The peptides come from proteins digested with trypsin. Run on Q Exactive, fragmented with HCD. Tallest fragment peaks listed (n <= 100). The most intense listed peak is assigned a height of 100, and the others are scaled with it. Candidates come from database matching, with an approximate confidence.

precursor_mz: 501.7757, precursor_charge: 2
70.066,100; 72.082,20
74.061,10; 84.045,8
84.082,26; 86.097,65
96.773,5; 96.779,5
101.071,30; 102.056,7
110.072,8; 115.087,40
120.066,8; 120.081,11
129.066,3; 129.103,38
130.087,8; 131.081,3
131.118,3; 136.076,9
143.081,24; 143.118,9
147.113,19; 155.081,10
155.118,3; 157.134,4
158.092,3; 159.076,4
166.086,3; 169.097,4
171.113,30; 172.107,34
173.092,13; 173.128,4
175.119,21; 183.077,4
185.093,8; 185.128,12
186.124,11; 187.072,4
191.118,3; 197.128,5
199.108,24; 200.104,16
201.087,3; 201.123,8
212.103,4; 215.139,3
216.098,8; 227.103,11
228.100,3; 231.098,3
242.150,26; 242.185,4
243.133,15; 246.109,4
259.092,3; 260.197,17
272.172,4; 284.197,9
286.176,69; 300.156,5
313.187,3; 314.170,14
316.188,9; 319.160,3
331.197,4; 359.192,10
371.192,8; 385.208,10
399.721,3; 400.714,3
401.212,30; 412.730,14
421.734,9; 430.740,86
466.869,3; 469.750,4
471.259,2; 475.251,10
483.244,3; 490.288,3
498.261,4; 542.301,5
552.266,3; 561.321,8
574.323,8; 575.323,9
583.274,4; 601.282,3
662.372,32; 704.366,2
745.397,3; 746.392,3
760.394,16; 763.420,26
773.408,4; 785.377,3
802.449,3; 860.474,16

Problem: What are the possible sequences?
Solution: AAPTTATELK
Match probability: 0.99
Other contenders: n/a

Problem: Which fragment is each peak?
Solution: 70.066 (imm P), 74.061 (imm T), 84.045 (imm E-H2O), 84.082 (imm K-NH3), 86.097 (imm L/I), 102.056 (imm E), 115.087 (a2), 129.103 (y1-H2O), 130.087 (y1-NH3), 143.081 (b2), 147.113 (y1), 242.185 (y2-H2O), 260.197 (y2), 300.156 (internal PTT), 371.192 (internal APTT), 421.734 (y8-H2O(2+)), 430.740 (y8(2+)), 490.288 (y4), 561.321 (y5), 601.282 (internal PTTATE), 662.372 (y6), 746.392 (y7-NH3), 763.420 (y7), 860.474 (y8)

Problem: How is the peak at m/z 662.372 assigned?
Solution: Peak m/z 662.372 -> y6: the last 6 residues (TATELK), charge 1+.

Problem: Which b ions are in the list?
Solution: b2.